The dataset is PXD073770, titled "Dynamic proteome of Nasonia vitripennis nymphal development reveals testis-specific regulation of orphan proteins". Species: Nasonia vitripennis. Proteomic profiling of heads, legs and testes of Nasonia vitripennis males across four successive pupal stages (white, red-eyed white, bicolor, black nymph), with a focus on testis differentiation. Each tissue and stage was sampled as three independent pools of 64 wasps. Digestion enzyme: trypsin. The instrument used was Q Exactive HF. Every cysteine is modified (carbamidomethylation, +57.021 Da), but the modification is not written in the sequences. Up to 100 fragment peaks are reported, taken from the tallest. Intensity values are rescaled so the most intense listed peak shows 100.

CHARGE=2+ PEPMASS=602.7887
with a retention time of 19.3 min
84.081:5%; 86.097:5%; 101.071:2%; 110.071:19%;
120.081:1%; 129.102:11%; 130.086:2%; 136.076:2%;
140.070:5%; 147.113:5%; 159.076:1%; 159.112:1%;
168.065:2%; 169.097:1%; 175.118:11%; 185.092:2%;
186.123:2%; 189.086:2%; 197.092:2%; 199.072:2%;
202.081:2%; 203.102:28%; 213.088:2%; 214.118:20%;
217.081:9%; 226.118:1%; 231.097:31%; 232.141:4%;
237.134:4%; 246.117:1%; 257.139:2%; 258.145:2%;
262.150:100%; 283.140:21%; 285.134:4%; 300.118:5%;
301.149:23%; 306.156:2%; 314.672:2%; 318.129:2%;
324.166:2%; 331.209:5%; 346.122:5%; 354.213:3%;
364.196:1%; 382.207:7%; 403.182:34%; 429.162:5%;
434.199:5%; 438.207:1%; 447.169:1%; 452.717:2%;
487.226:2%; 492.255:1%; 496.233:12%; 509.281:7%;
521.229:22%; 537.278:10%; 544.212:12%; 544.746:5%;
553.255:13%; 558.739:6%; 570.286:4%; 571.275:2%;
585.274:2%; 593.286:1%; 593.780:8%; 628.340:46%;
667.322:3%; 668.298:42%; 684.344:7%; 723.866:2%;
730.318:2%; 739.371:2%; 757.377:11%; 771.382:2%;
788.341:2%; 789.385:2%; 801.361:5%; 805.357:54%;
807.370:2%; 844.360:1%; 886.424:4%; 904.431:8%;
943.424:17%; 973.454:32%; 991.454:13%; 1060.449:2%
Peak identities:
  110.071 immonium H
  120.081 immonium F
  175.118 y1
  186.123 a2
  197.092 b2-17
  202.081 internal-NS
  214.118 b2
  237.134 internal-VH
  257.139 internal-HF-28
  262.150 y2
  283.140 b3-18
  285.134 internal-HF
  301.149 b3
  306.156 internal-SVH-18
  324.166 internal-SVH
  382.207 b4-18
  403.182 y7^2
  434.199 y4
  438.207 internal-NSVH
  452.717 y8^2
  487.226 y9-18^2
  496.233 y9^2
  509.281 a5
  521.229 y5
  537.278 b5
  544.746 y10-17^2
  553.255 y10^2
  593.780 prec-18^2
  667.322 b6-17
  668.298 y6
  684.344 b6
  771.382 b7
  805.357 y7
  904.431 y8
  943.424 b9
  973.454 y9-18
  991.454 y9
Candidate peptides:
* VNSVHFSGDSR, 99%
Modified residues: none | Calculated monoisotopic mass: 1203.5632 Da | Intensity explained: 66% | Bonds covered: 9 of 10 | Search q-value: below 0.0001 | Measured neutral mass: 1203.563 Da | Stretches of unproven order: G8-D9